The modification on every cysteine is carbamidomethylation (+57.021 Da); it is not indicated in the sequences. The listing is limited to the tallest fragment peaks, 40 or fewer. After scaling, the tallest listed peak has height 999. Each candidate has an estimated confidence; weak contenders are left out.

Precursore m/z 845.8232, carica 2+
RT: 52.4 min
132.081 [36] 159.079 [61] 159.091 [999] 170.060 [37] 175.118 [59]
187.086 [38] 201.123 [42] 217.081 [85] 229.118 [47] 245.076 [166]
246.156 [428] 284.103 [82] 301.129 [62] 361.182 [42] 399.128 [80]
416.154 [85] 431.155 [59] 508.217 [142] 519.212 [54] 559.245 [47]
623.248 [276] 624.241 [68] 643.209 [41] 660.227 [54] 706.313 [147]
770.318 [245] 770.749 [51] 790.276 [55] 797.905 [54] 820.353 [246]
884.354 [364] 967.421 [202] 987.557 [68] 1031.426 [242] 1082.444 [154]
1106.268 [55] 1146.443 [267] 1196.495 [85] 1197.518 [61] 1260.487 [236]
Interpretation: DEWNDFNFDM[+15.9949]DAR (confidence 0.99)
Modified residues: oxidation on M10 | Theoretical neutral mass: 1689.6366 Da | Precursor mass error: -2.8 ppm | From protein: Tumor protein 63 (TP63, Q9H3D4) | Position in protein: 656-668 | Order not fixed by the main ion series: D1-E2
What each peak is: 175.118 (y1), 246.156 (y2), 361.182 (y3), 508.217 (y4), 623.248 (y5), 770.318 (y6), 884.354 (y7), 1031.426 (y8), 1146.443 (y9), 1260.487 (y10), 245.076 (b2), 431.155 (b3), 660.227 (b5), 559.245 (y5-CH4SO), 706.313 (y6-CH4SO), 820.353 (y7-CH4SO), 967.421 (y8-CH4SO), 1082.444 (y9-CH4SO), 1196.495 (y10-CH4SO), 790.276 (b6-NH3), 217.081 (a2), 301.129 (int(WN)), 416.154 (int(WND)), 159.091 (imm. W)

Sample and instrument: The sample comes from Homo sapiens. Protein digestion was performed with trypsin. Method used for fragmentation: HCD.